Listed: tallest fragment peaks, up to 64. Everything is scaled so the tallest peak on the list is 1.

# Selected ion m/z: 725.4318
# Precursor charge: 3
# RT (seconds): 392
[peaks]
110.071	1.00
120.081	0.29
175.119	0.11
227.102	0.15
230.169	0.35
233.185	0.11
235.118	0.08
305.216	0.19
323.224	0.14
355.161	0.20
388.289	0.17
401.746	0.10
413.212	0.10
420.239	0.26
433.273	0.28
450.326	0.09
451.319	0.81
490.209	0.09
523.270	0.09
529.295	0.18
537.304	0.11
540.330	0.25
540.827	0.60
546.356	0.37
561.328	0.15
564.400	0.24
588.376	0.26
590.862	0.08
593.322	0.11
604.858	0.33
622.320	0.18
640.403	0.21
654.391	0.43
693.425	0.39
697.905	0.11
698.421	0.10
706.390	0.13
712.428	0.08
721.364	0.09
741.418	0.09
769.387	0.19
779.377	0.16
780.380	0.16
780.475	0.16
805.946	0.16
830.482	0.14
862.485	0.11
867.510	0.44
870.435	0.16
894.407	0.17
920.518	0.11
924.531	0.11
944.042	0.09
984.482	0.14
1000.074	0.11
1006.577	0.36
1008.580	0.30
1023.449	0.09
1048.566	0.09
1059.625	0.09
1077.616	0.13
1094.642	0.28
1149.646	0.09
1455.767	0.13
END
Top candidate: (+304.21)-DK(+304.21)LDQVSSEIK(+304.21)
Confidence: confident, 99%
Other candidates: none
Mods: a TMTpro tag on the N-terminus, a TMTpro tag on K2 and a TMTpro tag on K11; Elemental formula: C77[13C]21H167N17[15N]6O30; Intensity explained: 32%; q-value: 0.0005; Organism: Homo sapiens
Assigned peaks: 451.319 y1+, 540.827 b4++, 867.510 y5+, 654.391 b6++, 604.858 b5++, 1094.642 y7+, 420.239 b1+, 564.400 y2+, 780.475 y4+, 805.946 b9++, 1077.616 y7-NH3+, 697.905 b7++, 862.485 b10++, 741.418 b8++

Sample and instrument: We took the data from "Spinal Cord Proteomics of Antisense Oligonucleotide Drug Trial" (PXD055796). The analysed material came from Homo sapiens. Sample details: run type: fraction series; material: spinal cord tissue; extract: high-pH reversed-phase peptide fraction; fraction: 86. Cleavage enzyme: trypsin. Acquired on Orbitrap Astral with HCD.